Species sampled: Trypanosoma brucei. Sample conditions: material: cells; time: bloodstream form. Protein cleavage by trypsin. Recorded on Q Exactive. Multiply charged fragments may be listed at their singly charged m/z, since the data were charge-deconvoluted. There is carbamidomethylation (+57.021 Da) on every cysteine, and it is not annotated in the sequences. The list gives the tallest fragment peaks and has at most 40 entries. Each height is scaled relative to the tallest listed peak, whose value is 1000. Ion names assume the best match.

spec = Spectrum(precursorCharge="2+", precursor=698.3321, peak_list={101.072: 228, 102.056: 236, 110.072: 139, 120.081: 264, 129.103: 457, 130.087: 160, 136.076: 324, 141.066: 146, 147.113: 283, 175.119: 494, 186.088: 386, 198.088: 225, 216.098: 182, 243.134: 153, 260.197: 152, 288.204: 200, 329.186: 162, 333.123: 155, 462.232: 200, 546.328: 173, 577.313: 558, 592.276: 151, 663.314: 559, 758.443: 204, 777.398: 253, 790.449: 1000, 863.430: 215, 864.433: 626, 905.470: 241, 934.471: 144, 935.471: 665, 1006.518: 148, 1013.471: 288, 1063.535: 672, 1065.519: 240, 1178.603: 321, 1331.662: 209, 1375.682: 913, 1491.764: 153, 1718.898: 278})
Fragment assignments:
147.11	y1 +K
260.20	y2 +L
546.33	y5 +SAQ
790.45	y7 +PF
905.47	y8 +D
1006.52	y9 +T
1063.54	y10 +G
186.09	b3 +GGA
333.12	b4 +M[Oxidation]
129.10	y1-18
130.09	y1-17
101.07	imm Q
120.08	imm F
Possible sequences:
#1 GGAM[Oxidation]GTDPFSAQLK [secure]
PTMs: oxidation on M4
Molecular formula: C59H94N16O21S
Calculated mass: 1394.6500 Da
Precursor mass error: -0.3 ppm
Bond coverage: 8 of 13
Protein's organism: Trypanosoma brucei
Residues whose order the peaks leave open: G1-A3, P8-F9, S10-Q12